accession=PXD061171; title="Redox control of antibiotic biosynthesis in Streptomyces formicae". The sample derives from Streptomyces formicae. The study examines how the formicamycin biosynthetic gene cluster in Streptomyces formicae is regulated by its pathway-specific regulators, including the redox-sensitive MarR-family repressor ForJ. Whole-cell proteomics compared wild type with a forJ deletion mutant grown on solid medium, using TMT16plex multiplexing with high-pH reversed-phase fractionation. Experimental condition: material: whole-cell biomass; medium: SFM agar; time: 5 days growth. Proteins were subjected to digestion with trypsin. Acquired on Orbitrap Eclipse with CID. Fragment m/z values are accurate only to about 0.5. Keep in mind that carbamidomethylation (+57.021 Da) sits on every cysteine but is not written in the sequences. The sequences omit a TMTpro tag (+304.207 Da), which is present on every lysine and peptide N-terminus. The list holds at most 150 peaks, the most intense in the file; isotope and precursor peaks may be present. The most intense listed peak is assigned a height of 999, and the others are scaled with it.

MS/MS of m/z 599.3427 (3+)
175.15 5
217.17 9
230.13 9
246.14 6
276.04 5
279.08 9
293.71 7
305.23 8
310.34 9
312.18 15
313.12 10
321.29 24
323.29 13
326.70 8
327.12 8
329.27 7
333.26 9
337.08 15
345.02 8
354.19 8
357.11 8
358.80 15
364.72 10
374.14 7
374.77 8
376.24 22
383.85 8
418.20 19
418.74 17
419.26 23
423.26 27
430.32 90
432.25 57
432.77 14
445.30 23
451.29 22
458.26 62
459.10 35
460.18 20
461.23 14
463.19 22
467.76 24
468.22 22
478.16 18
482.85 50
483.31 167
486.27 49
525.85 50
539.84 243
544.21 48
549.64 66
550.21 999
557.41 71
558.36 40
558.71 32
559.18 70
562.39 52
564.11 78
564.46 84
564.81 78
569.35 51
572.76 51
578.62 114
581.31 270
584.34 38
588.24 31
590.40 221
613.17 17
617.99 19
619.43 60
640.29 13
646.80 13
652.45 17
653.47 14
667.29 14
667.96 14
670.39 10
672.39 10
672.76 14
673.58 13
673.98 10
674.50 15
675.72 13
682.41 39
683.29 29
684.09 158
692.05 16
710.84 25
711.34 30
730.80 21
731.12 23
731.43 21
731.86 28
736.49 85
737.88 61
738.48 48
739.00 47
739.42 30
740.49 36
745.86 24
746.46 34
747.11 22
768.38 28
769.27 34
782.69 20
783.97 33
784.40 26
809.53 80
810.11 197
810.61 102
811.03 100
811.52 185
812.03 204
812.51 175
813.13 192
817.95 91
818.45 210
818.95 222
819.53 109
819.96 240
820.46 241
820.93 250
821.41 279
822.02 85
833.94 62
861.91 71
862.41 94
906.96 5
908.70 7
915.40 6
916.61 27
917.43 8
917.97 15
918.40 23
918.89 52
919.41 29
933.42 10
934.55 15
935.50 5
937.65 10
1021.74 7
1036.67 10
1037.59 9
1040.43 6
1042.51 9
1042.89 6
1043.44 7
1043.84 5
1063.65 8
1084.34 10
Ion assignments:
| m/z | ion |
|---|---|
| 376.24 | b1+ |
| 430.32 | y4+ |
| 463.19 | b2+ |
| 562.39 | b3+ |
| 619.43 | b4+ |
| 684.09 | b10++ |
| 811.52 | b13++ |
| 862.41 | y7+ |
Call: ASVGPFAYLRPGTR (prob. 0.90)
Chemical formula: C76[13C]7H131N21[15N]2O21
Monoisotopic mass: 1795.0065 Da
Explained intensity: 8%
Source protein: Bifunctional protein GlmU (glmU, A0A291Q9N7)
Protein's organism: Streptomyces formicae